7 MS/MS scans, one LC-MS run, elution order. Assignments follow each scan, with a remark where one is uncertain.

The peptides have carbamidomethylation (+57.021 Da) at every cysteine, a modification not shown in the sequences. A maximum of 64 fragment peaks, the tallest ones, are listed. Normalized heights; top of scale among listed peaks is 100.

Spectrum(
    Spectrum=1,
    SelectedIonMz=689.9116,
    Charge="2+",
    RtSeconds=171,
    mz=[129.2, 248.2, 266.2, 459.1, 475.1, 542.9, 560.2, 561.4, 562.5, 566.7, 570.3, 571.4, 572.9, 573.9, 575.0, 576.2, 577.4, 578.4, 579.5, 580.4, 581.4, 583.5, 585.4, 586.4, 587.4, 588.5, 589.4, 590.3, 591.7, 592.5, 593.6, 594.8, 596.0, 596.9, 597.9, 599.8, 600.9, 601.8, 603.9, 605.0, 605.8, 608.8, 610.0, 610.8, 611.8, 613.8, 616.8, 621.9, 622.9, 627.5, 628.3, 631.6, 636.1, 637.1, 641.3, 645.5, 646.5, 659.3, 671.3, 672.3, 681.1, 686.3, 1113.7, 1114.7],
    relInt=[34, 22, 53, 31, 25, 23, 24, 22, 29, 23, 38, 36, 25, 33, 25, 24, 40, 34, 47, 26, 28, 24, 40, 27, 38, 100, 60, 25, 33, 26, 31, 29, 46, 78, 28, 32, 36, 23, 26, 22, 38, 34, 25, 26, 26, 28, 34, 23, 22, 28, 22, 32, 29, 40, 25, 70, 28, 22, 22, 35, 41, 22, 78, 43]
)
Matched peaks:
ion	m/z
y4	459.1
y5 +E	588.5
y10	1113.7
b2 +HK	266.2
b5 +LTV	579.5
b2-H2O	248.2
b5-NH3	562.5
precursor-H2O(2+)	681.1
y10 13C	1114.7
First choice: HKLTVVLEAVNR
How sure: 55%
Measured neutral mass: 1377.809 Da

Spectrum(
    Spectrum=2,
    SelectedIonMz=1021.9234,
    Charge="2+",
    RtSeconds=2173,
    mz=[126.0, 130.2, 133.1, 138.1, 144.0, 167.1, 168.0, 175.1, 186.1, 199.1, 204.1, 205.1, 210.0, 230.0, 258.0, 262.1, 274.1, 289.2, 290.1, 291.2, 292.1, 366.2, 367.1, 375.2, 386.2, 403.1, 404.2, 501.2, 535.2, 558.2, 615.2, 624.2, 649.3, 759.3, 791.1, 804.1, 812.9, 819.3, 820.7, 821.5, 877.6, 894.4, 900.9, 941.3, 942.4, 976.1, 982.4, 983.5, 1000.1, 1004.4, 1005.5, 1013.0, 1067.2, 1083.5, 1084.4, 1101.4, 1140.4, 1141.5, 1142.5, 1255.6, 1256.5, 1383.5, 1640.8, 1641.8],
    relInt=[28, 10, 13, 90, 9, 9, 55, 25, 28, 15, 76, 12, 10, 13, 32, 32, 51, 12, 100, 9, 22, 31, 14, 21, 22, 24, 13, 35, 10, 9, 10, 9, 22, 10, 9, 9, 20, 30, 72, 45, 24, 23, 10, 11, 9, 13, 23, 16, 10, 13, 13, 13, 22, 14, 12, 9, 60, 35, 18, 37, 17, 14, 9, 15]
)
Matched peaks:
ion	m/z
y1 +R	175.1
y4 +CAE	535.2
y5 +N	649.3
y7 +GL	819.3
y8 +Y	982.4
y9 +T	1083.5
y10 +G	1140.4
y11 +D	1255.6
y12 +Q	1383.5
y14 +PC	1640.8
y14(2+)	820.7
y15(2+) +L	877.6
b2 +CE	290.1
b3 +L	403.1
a1	133.1
a2	262.1
y3 or a3	375.2
precursor-H2O(2+)	1013.0
y8 13C	983.5
y9 13C	1084.4
y10 13C	1141.5
y11 13C	1256.5
First choice: CELPCQDGTYGLNCAER
How sure: 99%
Bond coverage: 11 of 16; Organism: Homo sapiens; Measured neutral mass: 2041.832 Da

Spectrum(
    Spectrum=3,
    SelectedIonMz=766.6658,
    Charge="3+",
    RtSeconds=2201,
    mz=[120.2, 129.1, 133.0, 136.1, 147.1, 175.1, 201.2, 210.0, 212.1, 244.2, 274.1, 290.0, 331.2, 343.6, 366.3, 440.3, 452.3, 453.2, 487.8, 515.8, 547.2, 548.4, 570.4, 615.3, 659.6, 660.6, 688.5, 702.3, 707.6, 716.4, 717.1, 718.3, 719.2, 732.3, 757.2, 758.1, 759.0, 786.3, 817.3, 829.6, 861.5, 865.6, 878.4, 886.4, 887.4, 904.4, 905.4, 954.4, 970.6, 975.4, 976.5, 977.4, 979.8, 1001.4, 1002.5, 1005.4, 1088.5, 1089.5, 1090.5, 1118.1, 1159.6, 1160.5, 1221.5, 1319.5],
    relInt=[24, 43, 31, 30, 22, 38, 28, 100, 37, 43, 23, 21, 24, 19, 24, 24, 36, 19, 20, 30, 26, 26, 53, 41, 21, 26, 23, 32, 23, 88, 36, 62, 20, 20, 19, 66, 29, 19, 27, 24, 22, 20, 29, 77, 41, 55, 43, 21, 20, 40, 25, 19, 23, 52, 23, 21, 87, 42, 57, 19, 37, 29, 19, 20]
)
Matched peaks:
ion	m/z
y1 +R	175.1
y3 +YN	452.3
y4 +Y	615.3
y5 +T	716.4
y7 +GL	886.4
y8 +D	1001.4
y9 +S	1088.5
y10 +A	1159.6
y11 +C	1319.5
y11(2+)	660.6
b2 +CE	290.0
b4 +KE	547.2
b4(2+)	274.1
b6(2+) +PS	366.3
b7 +F	878.4
b9(2+) +TC	570.4
a1	133.0
b17(2+) or y17(2+)	1005.4
imm F	120.2
imm Y	136.1
y7 13C	887.4
y8 13C	1002.5
y9 13C	1089.5
y10 13C	1160.5
First choice: CEKEPSFTCASDGLTYYNR
How sure: 99%
Bond coverage: 13 of 18; Measured neutral mass: 2296.976 Da

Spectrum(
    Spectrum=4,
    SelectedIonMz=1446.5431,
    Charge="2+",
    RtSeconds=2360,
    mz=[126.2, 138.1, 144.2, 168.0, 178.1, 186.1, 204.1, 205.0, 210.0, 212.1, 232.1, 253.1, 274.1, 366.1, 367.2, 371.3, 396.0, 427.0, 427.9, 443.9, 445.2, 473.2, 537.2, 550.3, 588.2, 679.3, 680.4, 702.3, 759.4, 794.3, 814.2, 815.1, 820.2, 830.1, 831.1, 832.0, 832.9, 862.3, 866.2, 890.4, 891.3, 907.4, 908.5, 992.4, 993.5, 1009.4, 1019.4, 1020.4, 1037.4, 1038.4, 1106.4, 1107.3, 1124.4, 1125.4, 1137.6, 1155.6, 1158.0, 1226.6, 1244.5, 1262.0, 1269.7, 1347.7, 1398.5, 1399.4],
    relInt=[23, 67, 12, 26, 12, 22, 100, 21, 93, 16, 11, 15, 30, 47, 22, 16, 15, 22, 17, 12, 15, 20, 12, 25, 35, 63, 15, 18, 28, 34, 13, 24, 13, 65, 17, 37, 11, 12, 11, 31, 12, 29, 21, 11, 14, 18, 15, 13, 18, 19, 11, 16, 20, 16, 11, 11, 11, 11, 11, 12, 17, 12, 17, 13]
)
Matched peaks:
ion	m/z
y2 +GR	232.1
y5 +CGT	550.3
y6 +E	679.3
y7 +D	794.3
y8 +I	907.4
y12	1398.5
b4	473.2
b5 +D	588.2
b6 +N	702.3
b7 +G	759.4
b8 +M	890.4
b9 +F	1037.4
b10 +S	1124.4
b9-H2O	1019.4
b10-H2O	1106.4
b10-NH3	1107.3
b13-H2O	1347.7
a4	445.2
a8	862.3
a9	1009.4
y6 13C	680.4
b8 13C	891.3
y8 13C	908.5
b10 13C	1125.4
y12 13C	1399.4
First choice: DGYHDNGMFSPSGESCEDIDECGTGR
How sure: 99%
Bond coverage: 13 of 25; Organism: Homo sapiens; Measured neutral mass: 2891.072 Da

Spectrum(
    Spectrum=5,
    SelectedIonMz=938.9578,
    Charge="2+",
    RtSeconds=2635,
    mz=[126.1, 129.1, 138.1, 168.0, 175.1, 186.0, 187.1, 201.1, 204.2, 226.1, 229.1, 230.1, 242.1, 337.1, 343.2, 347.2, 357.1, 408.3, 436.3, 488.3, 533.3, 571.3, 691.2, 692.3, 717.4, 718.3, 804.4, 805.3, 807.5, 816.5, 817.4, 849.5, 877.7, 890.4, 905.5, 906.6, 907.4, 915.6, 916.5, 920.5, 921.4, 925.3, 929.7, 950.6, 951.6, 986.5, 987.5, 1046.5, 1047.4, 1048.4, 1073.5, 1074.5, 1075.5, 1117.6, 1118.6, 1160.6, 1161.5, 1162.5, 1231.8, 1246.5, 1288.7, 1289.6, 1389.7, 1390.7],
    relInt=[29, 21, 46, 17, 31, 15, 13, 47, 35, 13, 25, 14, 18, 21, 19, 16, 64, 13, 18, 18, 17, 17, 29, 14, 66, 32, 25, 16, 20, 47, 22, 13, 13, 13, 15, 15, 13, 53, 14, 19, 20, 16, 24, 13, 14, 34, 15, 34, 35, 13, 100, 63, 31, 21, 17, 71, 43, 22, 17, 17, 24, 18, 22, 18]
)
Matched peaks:
ion	m/z
y1 +R	175.1
y5	533.3
y7 +SP	717.4
y8 +S	804.4
b2 +VS	187.1
b11	986.5
b12 +S	1073.5
b13 +S	1160.6
b6-NH3	571.3
y7 13C	718.3
y8 13C	805.3
b11 13C	987.5
b12 13C	1074.5
b13 13C	1161.5
First choice: VSADSQGGRAGSSSPSSALR
How sure: 90%
Bond coverage: 6 of 19; Organism: Homo sapiens; Measured neutral mass: 1875.901 Da

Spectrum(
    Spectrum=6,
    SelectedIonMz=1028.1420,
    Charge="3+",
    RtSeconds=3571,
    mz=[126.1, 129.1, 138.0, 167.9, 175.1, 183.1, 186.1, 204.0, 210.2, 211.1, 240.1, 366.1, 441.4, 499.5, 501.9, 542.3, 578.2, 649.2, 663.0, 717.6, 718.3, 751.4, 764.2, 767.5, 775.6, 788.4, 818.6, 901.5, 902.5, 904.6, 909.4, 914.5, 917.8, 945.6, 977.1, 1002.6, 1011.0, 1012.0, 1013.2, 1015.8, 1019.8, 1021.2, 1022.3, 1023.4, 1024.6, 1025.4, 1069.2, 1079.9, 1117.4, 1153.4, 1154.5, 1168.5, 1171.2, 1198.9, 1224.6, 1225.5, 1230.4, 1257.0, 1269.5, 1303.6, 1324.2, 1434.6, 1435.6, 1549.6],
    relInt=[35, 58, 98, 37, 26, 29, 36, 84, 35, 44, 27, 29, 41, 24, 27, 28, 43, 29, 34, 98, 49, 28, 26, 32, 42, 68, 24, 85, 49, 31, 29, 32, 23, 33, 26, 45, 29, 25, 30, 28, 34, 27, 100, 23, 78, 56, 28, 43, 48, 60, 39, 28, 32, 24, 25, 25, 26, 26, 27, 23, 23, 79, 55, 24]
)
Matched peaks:
ion	m/z
y1 +R	175.1
y3 +HE	441.4
y4 +H	578.2
y5 +W	764.2
y8 +MEE	1153.4
y9 +A	1224.6
y12(2+) +VPL	767.5
y21(2+)	1257.0
b7	788.4
b8 +I	901.5
b9 +T	1002.6
b9(2+)	501.9
b10 +D	1117.4
b12 +EG	1303.6
b14 +MD	1549.6
b14(2+)	775.6
a1	129.1
a2	186.1
a5	542.3
y11 or b13	1434.6
b8 13C	902.5
y8 13C	1154.5
First choice: RGENLFAITDEGMDVPLAMEEWHHER
How sure: 99%
Bond coverage: 13 of 25; Organism: Homo sapiens; Measured neutral mass: 3081.404 Da

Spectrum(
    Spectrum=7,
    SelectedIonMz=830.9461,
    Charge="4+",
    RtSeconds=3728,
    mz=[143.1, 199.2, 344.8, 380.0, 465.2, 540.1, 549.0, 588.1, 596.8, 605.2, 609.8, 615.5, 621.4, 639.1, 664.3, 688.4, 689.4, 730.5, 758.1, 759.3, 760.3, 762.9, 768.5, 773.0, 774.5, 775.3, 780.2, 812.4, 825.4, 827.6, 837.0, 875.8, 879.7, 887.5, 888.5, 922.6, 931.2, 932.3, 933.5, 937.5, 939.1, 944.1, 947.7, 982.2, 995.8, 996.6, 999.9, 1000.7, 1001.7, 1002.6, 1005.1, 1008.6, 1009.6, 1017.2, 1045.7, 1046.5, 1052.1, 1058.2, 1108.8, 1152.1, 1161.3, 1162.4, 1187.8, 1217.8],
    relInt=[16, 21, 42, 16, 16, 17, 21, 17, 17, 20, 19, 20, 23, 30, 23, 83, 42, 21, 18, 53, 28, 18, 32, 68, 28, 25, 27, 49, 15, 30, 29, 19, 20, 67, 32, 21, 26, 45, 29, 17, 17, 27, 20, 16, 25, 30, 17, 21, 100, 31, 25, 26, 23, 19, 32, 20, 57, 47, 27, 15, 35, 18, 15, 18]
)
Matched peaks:
ion	m/z
y6	688.4
y6(2+)	344.8
y7 +A	759.3
y8 +Q	887.5
b12(2+)	762.9
b16(2+)	1005.1
b19(2+) +PTN	1161.3
b20(2+) +I	1217.8
b20(3+)	812.4
b15-H2O(2+)	922.6
b19-H2O(2+)	1152.1
y13(2+) or b18-H2O(3+)	730.5
y9 or b26(3+)	1000.7
y6 13C	689.4
y7 13C	760.3
y8 13C	888.5
First choice: ECSKLPLRITYYHLSFPTNIQAPAVVFR
How sure: 90%
Bond coverage: 6 of 27; Organism: Homo sapiens; Measured neutral mass: 3319.755 Da

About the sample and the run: The sample derives from Homo sapiens. The study asks whether pregnancy-related proteins in cerebrospinal fluid are associated with preeclampsia. CSF collected at spinal anesthesia from preeclamptic women, normotensive pregnant women and non-pregnant women was compared by label-free proteomics. Conditions of this sample: material: cerebrospinal fluid; clinical group: non-pregnant. Proteolysis was carried out with trypsin. Acquisition details: instrument Orbitrap Fusion Lumos, fragmentation HCD. Fragments were measured at unit resolution, so match them within 0.5 m/z.